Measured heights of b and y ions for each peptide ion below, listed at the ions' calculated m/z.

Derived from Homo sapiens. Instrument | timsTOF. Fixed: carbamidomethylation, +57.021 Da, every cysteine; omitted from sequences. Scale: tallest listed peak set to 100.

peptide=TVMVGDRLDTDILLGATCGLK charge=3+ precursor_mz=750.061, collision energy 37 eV
260.197: 58.6 = y2
317.218: 59.3 = y3
332.164: 40.7 = b3
578.297: 30.3 = y5
602.287: 72.4 = b11²⁺
649.334: 32.4 = y6
706.355: 100.0 = y7
819.439: 61.4 = y8
909.475: 14.5 = y17²⁺
932.523: 35.2 = y9
1024.529: 64.8 = y19²⁺
1088.541: 25.5 = b10
1203.567: 20.0 = b11
1316.651: 48.3 = b12
1489.793: 44.1 = y14

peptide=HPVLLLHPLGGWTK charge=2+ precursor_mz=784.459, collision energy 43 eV
248.160: 25.0 = y2
434.240: 37.9 = y3
491.261: 43.2 = y4
548.283: 100.0 = y5
560.355: 48.5 = b5
661.367: 47.7 = y6
673.440: 62.9 = b6
758.420: 54.5 = y7
810.498: 62.9 = b7
895.478: 50.8 = y8
1008.562: 46.2 = y9
1020.635: 78.8 = b9
1121.647: 25.0 = y10
1234.731: 45.5 = y11
1333.799: 28.0 = y12
1430.852: 43.2 = y13

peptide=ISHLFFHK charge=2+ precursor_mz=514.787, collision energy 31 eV
284.172: 29.2 = y2
338.182: 46.6 = b3
431.240: 50.8 = y3
451.266: 8.5 = b4
578.309: 100.0 = y4
598.335: 62.3 = b5
691.393: 39.8 = y5
745.403: 44.5 = b6
828.452: 76.7 = y6
882.462: 18.2 = b7
915.484: 32.6 = y7

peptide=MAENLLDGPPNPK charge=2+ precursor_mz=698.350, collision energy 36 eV
332.127: 100.0 = b3
559.254: 37.4 = b5
672.339: 87.7 = b6
724.362: 51.5 = y7
837.446: 69.9 = y8
950.531: 54.0 = y9
1064.573: 12.3 = y10
1193.616: 43.6 = y11

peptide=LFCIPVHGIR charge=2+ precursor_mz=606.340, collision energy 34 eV
261.160: 18.3 = b2
345.224: 17.4 = y3
421.190: 43.3 = b3
482.283: 37.8 = y4
534.274: 12.6 = b4
581.352: 12.0 = y5
631.327: 10.5 = b5
678.405: 100.0 = y6
730.396: 5.7 = b6
791.489: 20.8 = y7
924.476: 10.1 = b8
951.519: 27.1 = y8
1098.588: 10.3 = y9

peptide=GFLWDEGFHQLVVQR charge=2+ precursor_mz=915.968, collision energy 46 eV
303.178: 16.4 = y2
318.181: 65.7 = b3
501.314: 30.6 = y4
614.398: 32.8 = y5
619.287: 62.0 = b5
742.457: 60.4 = y6
748.330: 100.0 = b6
879.516: 32.8 = y7
1083.606: 40.3 = y9
1212.648: 36.6 = y10
1217.537: 13.4 = b10
1327.675: 6.7 = y11
1429.690: 7.5 = b12

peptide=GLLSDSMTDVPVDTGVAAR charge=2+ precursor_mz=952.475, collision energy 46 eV
284.197: 10.6 = b3
317.193: 2.8 = y3
371.229: 12.1 = b4
416.262: 3.8 = y4
473.283: 13.3 = y5
486.256: 15.9 = b5
573.288: 21.1 = b6
574.331: 29.7 = y6
689.358: 11.1 = y7
704.328: 8.1 = b7
788.426: 11.1 = y8
805.376: 11.4 = b8
885.479: 100.0 = y9
920.403: 12.2 = b9
984.547: 14.8 = y10
1019.471: 10.6 = b10
1099.574: 18.1 = y11
1200.622: 14.9 = y12
1331.662: 12.0 = y13
1418.694: 10.6 = y14
1533.721: 5.2 = y15
1620.753: 4.7 = y16

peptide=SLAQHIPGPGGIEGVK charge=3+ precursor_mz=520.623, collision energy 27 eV
378.716: 54.3 = y8²⁺
407.227: 81.9 = y9²⁺
432.245: 36.2 = y4
451.248: 93.1 = b9²⁺
537.278: 49.1 = b5
602.351: 18.1 = y6
650.362: 47.4 = b6
659.372: 19.0 = y7
680.373: 100.0 = y14²⁺
756.425: 69.8 = y8
804.436: 24.1 = b8
813.446: 57.8 = y9
910.499: 87.9 = y10

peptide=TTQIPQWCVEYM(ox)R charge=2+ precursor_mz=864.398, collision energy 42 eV
331.161: 97.0 = b3
444.245: 44.6 = b4
541.298: 100.0 = b5
669.357: 9.9 = b6
713.329: 98.0 = y5
873.359: 72.3 = y6
1015.467: 26.7 = b8
1059.439: 37.6 = y7
1114.535: 43.6 = b9
1243.578: 8.9 = b10
1284.550: 31.7 = y9

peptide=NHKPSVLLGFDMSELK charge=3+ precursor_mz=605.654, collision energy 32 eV
389.239: 59.4 = y3
476.271: 74.2 = y4
477.257: 56.2 = b4
564.289: 75.8 = b5
663.357: 66.4 = b6
670.345: 100.0 = b12²⁺
722.339: 56.2 = y6
776.441: 9.4 = b7
778.382: 50.8 = b14²⁺
869.407: 43.8 = y7
889.525: 54.7 = b8
926.429: 49.2 = y8
1208.642: 59.4 = b11

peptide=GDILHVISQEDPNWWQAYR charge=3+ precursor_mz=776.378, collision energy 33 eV
338.182: 35.2 = y2
409.219: 20.5 = y3
455.222: 47.7 = y6²⁺
537.278: 71.6 = y4
546.788: 65.9 = b10²⁺
560.770: 79.0 = y8²⁺
604.301: 60.8 = b11²⁺
635.351: 38.1 = b6
709.849: 52.3 = b13²⁺
723.357: 54.5 = y5
746.834: 100.0 = y11²⁺
748.435: 27.8 = b7
802.889: 34.1 = b14²⁺
835.467: 28.4 = b8
909.437: 23.9 = y6
963.526: 17.6 = b9
1023.480: 31.2 = y7
1092.568: 35.2 = b10
1120.532: 36.9 = y8
1207.595: 23.3 = b11
1418.691: 22.2 = b13